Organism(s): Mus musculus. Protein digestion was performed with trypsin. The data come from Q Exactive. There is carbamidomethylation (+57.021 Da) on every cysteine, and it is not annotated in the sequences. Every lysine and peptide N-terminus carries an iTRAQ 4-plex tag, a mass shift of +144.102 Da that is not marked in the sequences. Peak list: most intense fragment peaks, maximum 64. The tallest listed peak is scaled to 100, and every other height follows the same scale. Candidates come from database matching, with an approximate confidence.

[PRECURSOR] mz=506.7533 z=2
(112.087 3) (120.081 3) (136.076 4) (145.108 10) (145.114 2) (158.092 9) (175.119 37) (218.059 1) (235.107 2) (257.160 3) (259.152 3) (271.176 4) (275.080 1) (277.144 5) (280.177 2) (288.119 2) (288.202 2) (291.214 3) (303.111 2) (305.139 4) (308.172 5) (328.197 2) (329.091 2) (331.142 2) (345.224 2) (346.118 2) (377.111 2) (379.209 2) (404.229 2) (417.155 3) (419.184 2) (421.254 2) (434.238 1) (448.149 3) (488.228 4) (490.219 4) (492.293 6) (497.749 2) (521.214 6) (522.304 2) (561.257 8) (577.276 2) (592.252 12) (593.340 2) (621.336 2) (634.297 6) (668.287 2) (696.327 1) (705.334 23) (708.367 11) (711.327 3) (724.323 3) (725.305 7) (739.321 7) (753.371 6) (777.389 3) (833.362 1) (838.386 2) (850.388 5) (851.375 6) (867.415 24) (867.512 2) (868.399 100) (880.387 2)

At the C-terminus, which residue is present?
R (arginine).

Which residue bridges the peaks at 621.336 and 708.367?
The spacing comes out at 87.031. That corresponds to serine (S), residue mass 87.032.

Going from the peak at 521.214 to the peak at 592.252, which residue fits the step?
Gap of 71.038 observed, consistent with residue mass 71.037 for alanine (A).

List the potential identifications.
CSEAFVR
Confidence: highly likely, 95%

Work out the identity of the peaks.
- y1 +R, 175.119
- y3 +FV, 421.254
- y4 +A, 492.293
- y5 +E, 621.336
- y6 +S, 708.367
- b1 +C, 305.139
- b3 +SE, 521.214
- b4 +A, 592.252
- b5 +F, 739.321
- b6 +V, 838.386
- y1-NH3, 158.092
- y2-NH3, 257.160
- y3-NH3, 404.229
- a1, 277.144
- a5, 711.327
- p-H2O^2, 497.749
- int SEA, 288.119
- immonium R-NH3, 112.087
- immonium F, 120.081
- tag ion, 145.108

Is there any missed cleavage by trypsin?
Zero.

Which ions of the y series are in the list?
y1, y3, y4, y5 and y6.